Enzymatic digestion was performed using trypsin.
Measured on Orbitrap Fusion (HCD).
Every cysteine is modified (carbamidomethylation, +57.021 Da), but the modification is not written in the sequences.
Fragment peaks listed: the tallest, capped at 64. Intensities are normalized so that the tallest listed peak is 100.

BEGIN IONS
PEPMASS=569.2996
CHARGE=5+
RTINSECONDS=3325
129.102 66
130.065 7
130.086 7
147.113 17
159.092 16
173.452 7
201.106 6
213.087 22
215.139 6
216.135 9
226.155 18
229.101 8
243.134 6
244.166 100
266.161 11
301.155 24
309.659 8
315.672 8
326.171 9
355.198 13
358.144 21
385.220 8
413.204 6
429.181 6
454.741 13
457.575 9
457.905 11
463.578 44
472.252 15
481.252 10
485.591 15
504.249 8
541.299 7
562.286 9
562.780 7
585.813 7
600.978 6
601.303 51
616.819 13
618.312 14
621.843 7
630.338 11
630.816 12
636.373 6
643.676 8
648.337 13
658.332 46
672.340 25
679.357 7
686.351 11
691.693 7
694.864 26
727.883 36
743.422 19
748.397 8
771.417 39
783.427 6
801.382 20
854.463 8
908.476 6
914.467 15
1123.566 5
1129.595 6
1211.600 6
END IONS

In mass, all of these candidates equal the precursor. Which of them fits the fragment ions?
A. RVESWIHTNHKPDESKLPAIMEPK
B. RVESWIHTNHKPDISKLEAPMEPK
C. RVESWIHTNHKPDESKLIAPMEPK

RVESWIHTNHKPDISKLEAPMEPK, listed as B.

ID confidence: almost certain, 99%
Peak assignments: 147.11 [y1 +K], 244.17 [y2 +P], 504.25 [y4 +ME], 601.30 [y5 +P], 301.16 [y5++], 672.34 [y6 +A], 801.38 [y7 +E], 914.47 [y8 +L], 1129.60 [y10 +SK], 621.84 [y11++ +I], 679.36 [y12++ +D], 727.88 [y13++ +P], 485.59 [y13+++], 385.22 [b3 +RVE], 472.25 [b4 +S], 658.33 [b5 +W], 771.42 [b6 +I], 908.48 [b7 +H], 454.74 [b7++], 1123.57 [b9 +TN], 562.29 [b9++], 630.82 [b10++ +H], 694.86 [b11++ +K], 463.58 [b11+++], 600.98 [b15+++], 643.68 [b16+++ +K], 129.10 [y1-H2O], 130.09 [y1-NH3], 226.16 [y2-H2O], 355.20 [y3-H2O], 686.35 [b11-NH3++], 630.34 [a5], 743.42 [a6], 201.11 [internal PM-CO], 213.09 [internal PD], 215.14 [internal LE-CO], 216.14 [internal SK], 229.10 [internal PM], 243.13 [internal LE], 266.16 [internal HK], 326.17 [internal PDI], 358.14 [internal PME], 413.20 [internal PDIS], 429.18 [internal EAPM], 481.25 [internal TNHK], 541.30 [internal PDISK], 159.09 [imm. W]